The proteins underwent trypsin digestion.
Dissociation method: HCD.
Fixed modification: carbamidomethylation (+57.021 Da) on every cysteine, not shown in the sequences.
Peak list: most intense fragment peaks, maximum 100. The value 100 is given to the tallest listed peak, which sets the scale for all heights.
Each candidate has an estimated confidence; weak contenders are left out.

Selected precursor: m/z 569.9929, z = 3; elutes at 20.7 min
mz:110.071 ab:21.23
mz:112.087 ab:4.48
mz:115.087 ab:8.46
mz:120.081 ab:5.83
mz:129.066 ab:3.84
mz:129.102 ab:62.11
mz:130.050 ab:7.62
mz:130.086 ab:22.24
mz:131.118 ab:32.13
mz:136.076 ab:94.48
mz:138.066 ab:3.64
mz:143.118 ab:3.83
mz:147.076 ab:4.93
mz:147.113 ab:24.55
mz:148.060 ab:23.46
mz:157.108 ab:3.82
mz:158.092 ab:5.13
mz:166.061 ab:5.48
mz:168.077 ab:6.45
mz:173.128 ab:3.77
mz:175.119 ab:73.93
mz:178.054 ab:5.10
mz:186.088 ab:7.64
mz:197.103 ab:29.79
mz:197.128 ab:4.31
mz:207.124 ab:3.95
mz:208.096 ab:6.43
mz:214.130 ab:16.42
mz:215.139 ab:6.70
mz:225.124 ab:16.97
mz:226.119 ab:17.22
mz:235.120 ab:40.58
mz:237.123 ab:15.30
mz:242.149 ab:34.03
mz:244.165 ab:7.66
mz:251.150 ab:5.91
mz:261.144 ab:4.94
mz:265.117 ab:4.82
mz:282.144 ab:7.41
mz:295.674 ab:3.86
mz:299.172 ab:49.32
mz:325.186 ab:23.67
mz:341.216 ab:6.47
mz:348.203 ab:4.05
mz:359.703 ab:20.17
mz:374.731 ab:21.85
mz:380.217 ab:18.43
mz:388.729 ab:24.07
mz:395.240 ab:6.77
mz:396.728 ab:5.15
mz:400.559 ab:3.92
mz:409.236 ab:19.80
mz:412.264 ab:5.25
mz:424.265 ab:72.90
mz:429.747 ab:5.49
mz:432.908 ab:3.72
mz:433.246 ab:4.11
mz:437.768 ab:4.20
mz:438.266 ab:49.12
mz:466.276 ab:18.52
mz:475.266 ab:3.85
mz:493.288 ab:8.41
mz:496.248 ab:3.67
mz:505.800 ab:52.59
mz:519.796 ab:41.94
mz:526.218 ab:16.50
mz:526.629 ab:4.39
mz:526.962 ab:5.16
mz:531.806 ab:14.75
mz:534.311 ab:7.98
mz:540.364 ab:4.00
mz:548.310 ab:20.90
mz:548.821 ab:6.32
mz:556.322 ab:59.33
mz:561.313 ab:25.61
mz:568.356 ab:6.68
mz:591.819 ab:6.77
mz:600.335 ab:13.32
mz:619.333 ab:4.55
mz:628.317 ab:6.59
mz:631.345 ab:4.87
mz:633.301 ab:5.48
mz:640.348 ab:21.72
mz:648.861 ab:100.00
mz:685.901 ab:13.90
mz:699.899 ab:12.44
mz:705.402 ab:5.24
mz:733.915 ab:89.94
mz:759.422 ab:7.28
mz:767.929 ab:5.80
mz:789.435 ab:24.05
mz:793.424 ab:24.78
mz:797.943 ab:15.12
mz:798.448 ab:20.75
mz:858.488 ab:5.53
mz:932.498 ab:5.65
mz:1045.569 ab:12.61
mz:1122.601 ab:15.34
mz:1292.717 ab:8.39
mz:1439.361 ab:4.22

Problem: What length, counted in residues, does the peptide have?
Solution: 14 residues in total.

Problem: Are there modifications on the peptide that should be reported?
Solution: No modification to report.

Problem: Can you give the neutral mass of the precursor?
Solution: Taking the proton mass 1.00728 off the m/z and then multiplying by 3 gives 1706.957 Da.

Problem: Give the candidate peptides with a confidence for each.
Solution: IQGIPHLRPTEYKR [almost certain]

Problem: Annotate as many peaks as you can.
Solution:
  648.861 y10(2+)
  136.076 Imm-Y
  733.915 y12(2+)
  175.119 y1
  299.172 b3
  242.149 b2
  793.424 y6
  789.435 y13-NH3(2+)
  640.348 y10-NH3(2+)
  110.071 Imm-H
  798.448 y13(2+) M+1
  466.276 y3
  225.124 b2-NH3
  797.943 y13(2+)
  531.806 y8(2+)
  600.335 y9(2+)
  1045.569 y8-NH3
  282.144 b3-NH3
  591.819 y9-NH3(2+)
  548.821 b10-NH3(2+)
  932.498 y7-NH3
  705.402 y11(2+)
  158.092 y1-NH3
  112.087 Imm-R-NH3
  348.203 int. IPH
  475.266 y7(2+)
  157.108 y1-H2O

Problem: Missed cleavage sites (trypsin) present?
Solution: The sequence shows 1: after K13.

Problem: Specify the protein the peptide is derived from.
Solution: Large ribosomal subunit protein eL34y (RPL34B, Q9FE65), residues 51 to 64.

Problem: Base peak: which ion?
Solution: That peak, m/z 648.861, is y10(2+): the last 10 residues (PHLRPTEYKR), charge 2+.

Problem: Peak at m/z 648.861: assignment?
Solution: m/z 648.861, ion y10(2+), the last 10 residues (PHLRPTEYKR), charge 2+.